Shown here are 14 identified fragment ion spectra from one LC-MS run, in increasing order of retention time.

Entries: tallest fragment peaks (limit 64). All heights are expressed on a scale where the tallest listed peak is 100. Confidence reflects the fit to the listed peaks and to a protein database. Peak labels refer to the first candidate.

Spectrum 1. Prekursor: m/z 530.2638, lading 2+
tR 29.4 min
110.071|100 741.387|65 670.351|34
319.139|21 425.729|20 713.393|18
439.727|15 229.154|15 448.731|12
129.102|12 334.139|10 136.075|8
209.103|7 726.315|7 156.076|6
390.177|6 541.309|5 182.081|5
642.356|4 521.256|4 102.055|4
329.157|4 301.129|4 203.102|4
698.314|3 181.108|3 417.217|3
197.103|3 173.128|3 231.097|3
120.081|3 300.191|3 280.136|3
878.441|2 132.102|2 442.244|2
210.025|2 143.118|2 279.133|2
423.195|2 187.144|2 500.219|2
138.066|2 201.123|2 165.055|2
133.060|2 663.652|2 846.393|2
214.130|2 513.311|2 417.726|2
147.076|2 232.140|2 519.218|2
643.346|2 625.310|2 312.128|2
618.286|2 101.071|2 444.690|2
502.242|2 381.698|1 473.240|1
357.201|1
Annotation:
182.08 y1
319.14 y2
390.18 y3
519.22 y4
618.29 y5
846.39 y7
214.13 b2
329.16 b3
442.24 b4
541.31 b5
670.35 b6
741.39 b7
878.44 b8
439.73 b8(2+)
301.13 y2-H2O
197.10 b2-NH3
312.13 b3-NH3
513.31 a5
642.36 a6
713.39 a7
521.26 prec-H2O(2+)
181.11 internal AH-CO
209.10 internal AH
102.06 immonium E
110.07 immonium H
136.08 immonium Y
Proposed peptide: GRDIVEAHY, confident
Monoisotopic mass: 1058.5145 Da
Precursor error: -1.4 ppm

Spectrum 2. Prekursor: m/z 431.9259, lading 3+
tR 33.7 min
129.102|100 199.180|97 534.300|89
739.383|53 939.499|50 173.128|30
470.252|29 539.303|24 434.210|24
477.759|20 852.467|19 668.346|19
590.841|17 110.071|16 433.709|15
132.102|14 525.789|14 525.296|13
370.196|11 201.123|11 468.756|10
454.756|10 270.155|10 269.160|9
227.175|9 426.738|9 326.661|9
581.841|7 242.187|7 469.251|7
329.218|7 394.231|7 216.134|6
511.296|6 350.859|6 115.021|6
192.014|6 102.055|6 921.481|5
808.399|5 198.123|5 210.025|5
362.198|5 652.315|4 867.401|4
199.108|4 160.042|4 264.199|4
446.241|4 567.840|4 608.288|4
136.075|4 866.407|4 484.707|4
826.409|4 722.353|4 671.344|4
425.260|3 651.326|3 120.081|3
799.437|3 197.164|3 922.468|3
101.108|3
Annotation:
132.10 y1
269.16 y2
425.26 y3
539.30 y4
270.16 y4(2+)
668.35 y5
739.38 y6
370.20 y6(2+)
852.47 y7
426.74 y7(2+)
939.50 y8
470.25 y8(2+)
534.30 y9(2+)
590.84 y10(2+)
394.23 y10(3+)
227.18 b2
581.84 b10(2+)
651.33 y5-NH3
722.35 y6-NH3
921.48 y8-H2O
922.47 y8-NH3
525.30 y9-H2O(2+)
525.79 y9-NH3(2+)
199.18 a2
173.13 internal SI-CO
198.12 internal KS-H2O
201.12 internal SI
216.13 internal KS
242.19 internal IK
329.22 internal IKS
101.11 immonium K
102.06 immonium E
110.07 immonium H
Proposed peptide: LIKSIAENRHL, confident
Monoisotopic mass: 1292.7565 Da
Precursor error: -0.5 ppm

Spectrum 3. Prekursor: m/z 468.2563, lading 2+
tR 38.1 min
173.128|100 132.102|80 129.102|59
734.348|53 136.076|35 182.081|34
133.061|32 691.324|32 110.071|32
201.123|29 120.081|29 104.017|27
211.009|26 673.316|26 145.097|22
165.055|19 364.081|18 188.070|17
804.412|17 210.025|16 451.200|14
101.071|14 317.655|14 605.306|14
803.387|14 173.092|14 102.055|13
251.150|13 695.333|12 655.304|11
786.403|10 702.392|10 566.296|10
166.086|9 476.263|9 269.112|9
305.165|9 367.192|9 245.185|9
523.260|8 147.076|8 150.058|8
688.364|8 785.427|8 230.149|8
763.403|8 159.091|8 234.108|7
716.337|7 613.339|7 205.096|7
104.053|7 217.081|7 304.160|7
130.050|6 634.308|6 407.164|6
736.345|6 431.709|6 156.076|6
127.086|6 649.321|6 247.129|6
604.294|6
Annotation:
132.10 y1
245.19 y2
230.15 b2
604.29 b6
691.32 b7
804.41 b8
673.32 b7-H2O
786.40 b8-H2O
102.06 immonium E
Proposed peptide: TKESASSIL, confident
Monoisotopic mass: 934.4971 Da
Precursor error: +1.0 ppm

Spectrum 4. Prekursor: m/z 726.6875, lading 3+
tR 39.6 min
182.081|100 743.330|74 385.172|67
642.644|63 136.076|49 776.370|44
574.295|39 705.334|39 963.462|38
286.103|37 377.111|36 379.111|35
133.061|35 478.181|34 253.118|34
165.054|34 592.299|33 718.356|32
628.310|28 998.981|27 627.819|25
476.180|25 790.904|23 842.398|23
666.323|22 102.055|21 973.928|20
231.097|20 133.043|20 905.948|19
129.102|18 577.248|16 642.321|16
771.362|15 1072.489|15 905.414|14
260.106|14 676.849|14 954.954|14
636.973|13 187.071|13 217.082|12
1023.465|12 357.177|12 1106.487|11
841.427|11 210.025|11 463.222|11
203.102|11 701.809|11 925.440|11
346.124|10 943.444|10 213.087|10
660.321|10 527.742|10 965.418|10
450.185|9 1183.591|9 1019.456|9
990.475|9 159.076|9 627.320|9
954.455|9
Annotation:
182.08 y1
253.12 y2
718.36 y12(2+)
954.46 y16(2+)
628.31 b6
743.33 b7
627.32 b11(2+)
676.85 b12(2+)
790.90 b14(2+)
841.43 b15(2+)
905.95 b16(2+)
963.46 b17(2+)
998.98 b18(2+)
954.95 b17-NH3(2+)
990.48 b18-NH3(2+)
129.10 a2
346.12 internal TED
102.06 immonium E
136.08 immonium Y
Proposed peptide: VGNKNDDPERKVVETEDAY, fairly confident
Monoisotopic mass: 2177.0237 Da
Precursor error: +7.8 ppm

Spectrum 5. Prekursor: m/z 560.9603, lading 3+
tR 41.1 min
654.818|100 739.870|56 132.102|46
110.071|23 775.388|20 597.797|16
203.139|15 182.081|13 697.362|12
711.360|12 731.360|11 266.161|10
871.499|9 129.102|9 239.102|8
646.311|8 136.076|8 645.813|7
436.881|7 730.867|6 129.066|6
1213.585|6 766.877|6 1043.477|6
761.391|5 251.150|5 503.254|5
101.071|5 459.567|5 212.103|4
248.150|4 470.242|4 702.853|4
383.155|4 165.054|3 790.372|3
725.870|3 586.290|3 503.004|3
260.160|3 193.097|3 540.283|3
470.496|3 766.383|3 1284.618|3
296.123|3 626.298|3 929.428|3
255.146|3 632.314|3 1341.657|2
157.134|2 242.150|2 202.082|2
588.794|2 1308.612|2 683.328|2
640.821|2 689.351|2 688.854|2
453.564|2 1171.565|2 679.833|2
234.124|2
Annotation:
132.10 y1
203.14 y2
260.16 y3
266.16 b2
540.28 b10(2+)
597.80 b11(2+)
654.82 b12(2+)
711.36 b13(2+)
739.87 b14(2+)
775.39 b15(2+)
242.15 y3-H2O
248.15 b2-H2O
503.25 b9-NH3(2+)
588.79 b11-H2O(2+)
645.81 b12-H2O(2+)
646.31 b12-NH3(2+)
702.85 b13-NH3(2+)
730.87 b14-H2O(2+)
731.36 b14-NH3(2+)
766.38 b15-H2O(2+)
766.88 b15-NH3(2+)
101.07 internal AG-CO
129.07 internal AG
110.07 immonium H
Proposed peptide: HKSLERAEAGDNLGAL, fairly confident
Monoisotopic mass: 1679.8591 Da
Precursor error: -0.0 ppm

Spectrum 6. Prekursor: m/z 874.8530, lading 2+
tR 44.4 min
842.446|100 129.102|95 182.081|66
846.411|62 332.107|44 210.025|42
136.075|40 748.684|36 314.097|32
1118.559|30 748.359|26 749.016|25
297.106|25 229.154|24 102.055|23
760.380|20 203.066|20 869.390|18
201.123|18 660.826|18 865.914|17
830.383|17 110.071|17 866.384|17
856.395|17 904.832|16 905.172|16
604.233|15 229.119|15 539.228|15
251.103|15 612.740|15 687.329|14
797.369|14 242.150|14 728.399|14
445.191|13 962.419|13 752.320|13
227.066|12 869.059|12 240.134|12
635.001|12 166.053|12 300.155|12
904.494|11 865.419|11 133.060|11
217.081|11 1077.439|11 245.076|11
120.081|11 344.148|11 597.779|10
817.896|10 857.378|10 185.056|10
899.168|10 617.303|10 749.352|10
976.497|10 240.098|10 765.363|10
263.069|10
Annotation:
182.08 y1
297.11 y2
203.07 b2
332.11 b3
445.19 b4
687.33 b6
962.42 b8
1077.44 b9
539.23 b9(2+)
612.74 b10(2+)
185.06 b2-H2O
314.10 b3-H2O
604.23 b10-NH3(2+)
102.06 immonium E
136.08 immonium Y
Proposed peptide: DSELKNM(+15.99)QDM(+15.99)VEDY, confident
Monoisotopic mass: 1747.6917 Da
Precursor error: -0.1 ppm

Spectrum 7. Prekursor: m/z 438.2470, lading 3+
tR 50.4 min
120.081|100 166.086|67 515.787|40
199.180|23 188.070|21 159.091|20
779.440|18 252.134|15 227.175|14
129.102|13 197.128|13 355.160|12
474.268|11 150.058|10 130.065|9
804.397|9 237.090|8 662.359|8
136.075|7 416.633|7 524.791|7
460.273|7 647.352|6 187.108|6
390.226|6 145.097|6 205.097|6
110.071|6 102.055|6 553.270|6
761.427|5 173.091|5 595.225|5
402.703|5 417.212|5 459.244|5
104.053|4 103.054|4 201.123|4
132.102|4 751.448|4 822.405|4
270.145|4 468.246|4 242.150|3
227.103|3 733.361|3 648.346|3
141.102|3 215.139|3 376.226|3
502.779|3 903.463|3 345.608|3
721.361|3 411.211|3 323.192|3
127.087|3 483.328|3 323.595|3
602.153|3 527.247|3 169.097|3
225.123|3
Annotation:
166.09 y1
227.18 b2
779.44 b7
390.23 b7(2+)
474.27 b9(2+)
524.79 b10(2+)
761.43 b7-H2O
515.79 b10-H2O(2+)
199.18 a2
751.45 a7
141.10 internal PA-CO
145.10 internal AT-CO
169.10 internal PA
173.09 internal AT
201.12 internal TV
252.13 internal PAT-H2O
270.15 internal PAT
102.06 immonium E
110.07 immonium H
120.08 immonium F
Proposed peptide: LLAKESHPATVF, fairly confident
Monoisotopic mass: 1311.7187 Da
Precursor error: +0.4 ppm

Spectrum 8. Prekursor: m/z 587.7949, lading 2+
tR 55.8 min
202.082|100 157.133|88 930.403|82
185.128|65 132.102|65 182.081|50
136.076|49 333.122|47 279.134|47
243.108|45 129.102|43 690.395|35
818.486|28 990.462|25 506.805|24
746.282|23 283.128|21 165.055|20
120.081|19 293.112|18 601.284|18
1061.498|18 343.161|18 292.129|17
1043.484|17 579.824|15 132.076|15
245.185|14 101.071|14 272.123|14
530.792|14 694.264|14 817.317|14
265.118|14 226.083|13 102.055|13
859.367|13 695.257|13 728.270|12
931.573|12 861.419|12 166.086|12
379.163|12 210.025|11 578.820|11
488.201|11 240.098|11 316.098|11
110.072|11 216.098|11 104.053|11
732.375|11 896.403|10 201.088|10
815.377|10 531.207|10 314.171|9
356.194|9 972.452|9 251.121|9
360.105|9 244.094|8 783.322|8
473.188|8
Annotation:
132.10 y1
245.19 y2
732.38 y6
861.42 y7
990.46 y8
1061.50 y9
185.13 b2
314.17 b3
815.38 b7
930.40 b8
1043.48 b9
972.45 y8-H2O
157.13 a2
360.11 internal DED
473.19 internal DEDL
488.20 internal KDED
102.06 immonium E
Proposed peptide: LAEEKDEDLL, confident
Monoisotopic mass: 1173.5765 Da
Precursor error: -1.1 ppm

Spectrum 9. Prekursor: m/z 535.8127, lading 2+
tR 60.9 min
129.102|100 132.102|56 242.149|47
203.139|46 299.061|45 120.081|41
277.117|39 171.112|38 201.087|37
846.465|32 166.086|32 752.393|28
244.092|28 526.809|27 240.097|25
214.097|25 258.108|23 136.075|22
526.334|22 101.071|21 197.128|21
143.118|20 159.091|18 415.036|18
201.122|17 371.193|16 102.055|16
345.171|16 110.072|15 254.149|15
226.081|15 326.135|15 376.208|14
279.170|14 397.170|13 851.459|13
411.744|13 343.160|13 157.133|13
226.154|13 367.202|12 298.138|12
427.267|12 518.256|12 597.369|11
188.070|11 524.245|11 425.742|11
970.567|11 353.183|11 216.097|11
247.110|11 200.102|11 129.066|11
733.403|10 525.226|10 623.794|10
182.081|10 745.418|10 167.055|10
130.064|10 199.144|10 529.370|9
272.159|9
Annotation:
132.10 y1
203.14 y2
529.37 y5
244.09 b2
343.16 b3
226.08 b2-H2O
326.14 b3-NH3
397.17 b4-NH3
524.25 b5-H2O
525.23 b5-NH3
752.39 b7-NH3
376.21 b7-H2O(2+)
851.46 b8-NH3
425.74 b8-H2O(2+)
101.07 a1
216.10 a2
526.81 prec-H2O(2+)
427.27 internal VAQK
Proposed peptide: QDVAQKVVAL, confident
Monoisotopic mass: 1069.6132 Da
Precursor error: -2.2 ppm

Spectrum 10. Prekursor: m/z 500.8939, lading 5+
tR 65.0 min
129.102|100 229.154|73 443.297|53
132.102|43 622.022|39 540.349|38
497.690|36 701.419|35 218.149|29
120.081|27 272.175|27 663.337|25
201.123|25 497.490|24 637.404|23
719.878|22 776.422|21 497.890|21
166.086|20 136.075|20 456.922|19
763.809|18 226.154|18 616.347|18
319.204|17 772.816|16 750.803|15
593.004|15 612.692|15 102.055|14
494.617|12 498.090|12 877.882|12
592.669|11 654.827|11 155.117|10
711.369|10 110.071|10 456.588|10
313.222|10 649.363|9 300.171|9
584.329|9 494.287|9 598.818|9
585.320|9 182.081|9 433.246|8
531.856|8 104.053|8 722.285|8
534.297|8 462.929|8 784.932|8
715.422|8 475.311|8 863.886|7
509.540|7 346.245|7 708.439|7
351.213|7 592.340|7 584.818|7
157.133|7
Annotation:
218.15 y2
346.25 y3
443.30 y4
540.35 y5
637.40 y6
319.20 y6(2+)
708.44 y7
475.31 y9(2+)
531.86 y10(2+)
715.42 y19(3+)
534.30 b9(2+)
598.82 b10(2+)
663.34 b11(2+)
719.88 b12(2+)
776.42 b13(2+)
622.02 b16(3+)
201.12 y2-NH3
654.83 b11-NH3(2+)
711.37 b12-NH3(2+)
497.49 prec-NH3(5+)
313.22 internal KLA
102.06 immonium E
497.69 prec-NH3(5+) M+1
497.89 prec-NH3(5+) M+2
498.09 prec-NH3(5+) M+3
Proposed peptide: KDIIRQPSEEEIIKLAPPPKKA, confident
Monoisotopic mass: 2499.4425 Da
Precursor error: -3.7 ppm

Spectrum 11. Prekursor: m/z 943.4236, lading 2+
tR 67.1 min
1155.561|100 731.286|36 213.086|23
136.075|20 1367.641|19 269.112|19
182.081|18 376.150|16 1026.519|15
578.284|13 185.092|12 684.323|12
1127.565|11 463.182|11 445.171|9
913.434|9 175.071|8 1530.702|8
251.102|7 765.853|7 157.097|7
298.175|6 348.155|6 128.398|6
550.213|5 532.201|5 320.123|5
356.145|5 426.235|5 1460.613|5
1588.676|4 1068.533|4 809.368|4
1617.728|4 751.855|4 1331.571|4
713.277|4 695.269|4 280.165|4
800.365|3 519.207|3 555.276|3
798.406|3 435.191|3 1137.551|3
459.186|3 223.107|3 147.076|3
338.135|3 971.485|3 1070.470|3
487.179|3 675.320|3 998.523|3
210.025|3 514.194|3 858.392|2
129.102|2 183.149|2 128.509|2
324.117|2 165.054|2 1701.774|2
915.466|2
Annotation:
182.08 y1
269.11 y2
356.15 y3
519.21 y4
731.29 y6
1331.57 y11
1460.61 y12
1588.68 y13
185.09 b2
298.18 b3
426.24 b4
555.28 b5
798.41 b7
913.43 b8
1026.52 b9
1155.56 b10
578.28 b10(2+)
1367.64 b12
684.32 b12(2+)
1530.70 b13
765.85 b13(2+)
1617.73 b14
809.37 b14(2+)
251.10 y2-H2O
338.14 y3-H2O
713.28 y6-H2O
280.17 b3-H2O
1137.55 b10-H2O
675.32 b12-H2O(2+)
800.37 b14-H2O(2+)
157.10 a2
998.52 a9
1127.57 a10
147.08 internal SS-CO
175.07 internal SS
213.09 internal PD
376.15 internal PDY
463.18 internal PDYS
550.21 internal PDYSS
136.08 immonium Y
Proposed peptide: SPIQESRDLEPDYSSY, confident
Monoisotopic mass: 1884.8378 Da
Precursor error: -2.7 ppm

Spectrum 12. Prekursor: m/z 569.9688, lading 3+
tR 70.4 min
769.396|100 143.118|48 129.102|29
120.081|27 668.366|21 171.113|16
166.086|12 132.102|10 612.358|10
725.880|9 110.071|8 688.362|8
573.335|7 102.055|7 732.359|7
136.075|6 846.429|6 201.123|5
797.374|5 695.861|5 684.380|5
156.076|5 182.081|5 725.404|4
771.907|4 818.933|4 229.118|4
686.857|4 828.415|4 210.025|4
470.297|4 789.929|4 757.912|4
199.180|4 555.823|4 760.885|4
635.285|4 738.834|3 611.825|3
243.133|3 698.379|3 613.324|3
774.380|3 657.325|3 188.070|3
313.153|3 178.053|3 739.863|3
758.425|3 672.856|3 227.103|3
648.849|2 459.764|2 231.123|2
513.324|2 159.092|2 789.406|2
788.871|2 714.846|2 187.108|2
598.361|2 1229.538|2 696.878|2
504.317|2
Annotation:
166.09 y1
313.15 y2
611.83 y10(2+)
668.37 y11(2+)
725.88 y12(2+)
769.40 y13(2+)
818.93 y14(2+)
171.11 b2
698.38 b13(2+)
771.91 b14(2+)
760.89 y13-NH3(2+)
143.12 a2
187.11 internal VS
201.12 internal DL-CO
229.12 internal DL
120.08 immonium F
Proposed peptide: AVSDLNRAGQRQVFF, confident
Monoisotopic mass: 1706.8853 Da
Precursor error: -0.4 ppm

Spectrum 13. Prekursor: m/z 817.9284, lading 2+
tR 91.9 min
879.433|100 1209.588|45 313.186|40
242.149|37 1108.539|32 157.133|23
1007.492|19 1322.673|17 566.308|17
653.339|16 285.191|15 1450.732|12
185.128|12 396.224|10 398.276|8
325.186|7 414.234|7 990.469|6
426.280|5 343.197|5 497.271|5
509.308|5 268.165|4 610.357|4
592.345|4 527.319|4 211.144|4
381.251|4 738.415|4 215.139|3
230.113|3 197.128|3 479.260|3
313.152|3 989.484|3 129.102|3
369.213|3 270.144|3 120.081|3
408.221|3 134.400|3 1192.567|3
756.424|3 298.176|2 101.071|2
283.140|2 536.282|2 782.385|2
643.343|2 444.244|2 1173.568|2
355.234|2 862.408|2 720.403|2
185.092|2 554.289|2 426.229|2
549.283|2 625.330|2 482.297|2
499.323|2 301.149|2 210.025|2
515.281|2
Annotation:
313.15 y2
566.31 y4
653.34 y5
782.39 y6
879.43 y7
1007.49 y8
1108.54 y9
1209.59 y10
1322.67 y11
1450.73 y13
185.13 b2
242.15 b3
313.19 b4
527.32 b6
756.42 b8
549.28 y4-NH3
862.41 y7-NH3
989.48 y8-H2O
990.47 y8-NH3
1192.57 y10-NH3
509.31 b6-H2O
610.36 b7-H2O
738.42 b8-H2O
157.13 a2
285.19 a4
499.32 a6
185.09 internal SP
197.13 internal LT-H2O
215.14 internal LT
230.11 internal TQ
343.20 internal GALT
355.23 internal IGAL
444.24 internal LTTQ
101.07 immonium Q
120.08 immonium F
Proposed peptide: AIGALTTQPESPRFF, confident
Monoisotopic mass: 1633.8464 Da
Precursor error: -2.5 ppm

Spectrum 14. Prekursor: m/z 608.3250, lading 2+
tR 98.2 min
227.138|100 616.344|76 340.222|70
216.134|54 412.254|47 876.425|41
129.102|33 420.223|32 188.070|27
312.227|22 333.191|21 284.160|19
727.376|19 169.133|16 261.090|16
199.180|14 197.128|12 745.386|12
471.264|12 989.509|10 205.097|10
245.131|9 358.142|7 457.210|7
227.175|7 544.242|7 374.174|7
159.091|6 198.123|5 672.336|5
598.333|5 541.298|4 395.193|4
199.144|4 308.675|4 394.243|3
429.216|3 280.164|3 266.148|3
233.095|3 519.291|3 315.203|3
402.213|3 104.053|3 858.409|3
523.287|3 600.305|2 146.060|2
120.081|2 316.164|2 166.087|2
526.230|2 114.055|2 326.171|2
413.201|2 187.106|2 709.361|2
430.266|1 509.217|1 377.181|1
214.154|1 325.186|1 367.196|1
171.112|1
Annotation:
205.10 y1
333.19 y2
420.22 y3
519.29 y4
616.34 y5
308.68 y5(2+)
745.39 y6
876.43 y7
989.51 y8
114.06 b1
227.14 b2
340.22 b3
471.26 b4
600.31 b5
316.16 y2-NH3
402.21 y3-H2O
598.33 y5-H2O
727.38 y6-H2O
858.41 y7-H2O
199.14 a2
312.23 a3
169.13 internal PV-CO
187.11 internal VS
197.13 internal PV
198.12 internal SK-H2O
199.18 internal LI-CO
216.13 internal SK
227.18 internal LI
233.10 internal ME-CO
245.13 internal IM
261.09 internal ME
266.15 internal PVS-H2O
284.16 internal PVS
315.20 internal VSK
326.17 internal EPV
358.14 internal MEP
374.17 internal IME
412.25 internal PVSK
413.20 internal EPVS
457.21 internal MEPV
104.05 immonium M
159.09 immonium W
Proposed peptide: (+42.01)-ALIMEPVSKW, confident
Monoisotopic mass: 1214.6369 Da
Precursor error: -1.2 ppm

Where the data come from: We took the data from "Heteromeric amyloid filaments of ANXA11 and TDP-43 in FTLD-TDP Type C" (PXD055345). This sample is of Homo sapiens origin. The sample: material: prefrontal cortex, sarkosyl-insoluble filament extract; clinical group: FTLD-TDP type C; extract: sarkosyl-insoluble, chymotrypsin digest; fraction: 1. Protease for the digest: chymotrypsin. Acquired on Q Exactive Plus with HCD.